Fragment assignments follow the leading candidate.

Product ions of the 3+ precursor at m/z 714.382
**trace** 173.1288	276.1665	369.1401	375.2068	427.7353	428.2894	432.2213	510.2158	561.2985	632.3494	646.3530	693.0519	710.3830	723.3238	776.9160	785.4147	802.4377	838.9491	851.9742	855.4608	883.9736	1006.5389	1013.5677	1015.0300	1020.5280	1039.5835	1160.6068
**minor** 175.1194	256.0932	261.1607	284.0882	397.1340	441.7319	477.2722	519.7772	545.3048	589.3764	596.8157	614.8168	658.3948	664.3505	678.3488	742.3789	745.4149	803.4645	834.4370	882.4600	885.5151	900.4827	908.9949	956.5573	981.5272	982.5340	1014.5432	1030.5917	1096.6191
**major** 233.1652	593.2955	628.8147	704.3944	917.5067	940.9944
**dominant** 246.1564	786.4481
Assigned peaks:
175.1194 y1
233.1652 a2
246.1564 y2
261.1607 b2
375.2068 b3
432.2213 y4
441.7319 b7²⁺
519.7772 b9²⁺
545.3048 y5
593.2955 b10²⁺
628.8147 b11²⁺
658.3948 y6
678.3488 b12²⁺
693.0519 p-CH4SO³⁺
742.3789 b14²⁺
776.9160 y15²⁺
786.4481 y8
802.4377 y16-CH4SO²⁺
834.4370 y16²⁺
851.9742 y17-CH4SO²⁺
855.4608 b16²⁺
882.4600 b7
883.9736 y17²⁺
885.5151 y9
908.9949 y18-CH4SO²⁺
940.9944 y18²⁺
956.5573 y10
981.5272 b8
982.5340 b8 13C
1096.6191 y12-CH4SO
1160.6068 y12
Interpretation: LFNVDRHVGM(ox)AVAGLLADAR (confident)
Elemental formula: C93H153N29O27S
Bond coverage: 15 of 19
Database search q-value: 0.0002
Protein match: Proteasome subunit alpha type-3 (PSMA3, P25788)
Organism: Homo sapiens
Neutral mass: 2140.124 Da

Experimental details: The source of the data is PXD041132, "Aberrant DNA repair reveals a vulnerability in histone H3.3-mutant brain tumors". Derived from Homo sapiens. Recorded for this sample: strain: U2OS; material: cells (histone gel bands from total extract). The proteins underwent trypsin digestion. The instrument in this experiment was Q Exactive HF; ions were fragmented by HCD.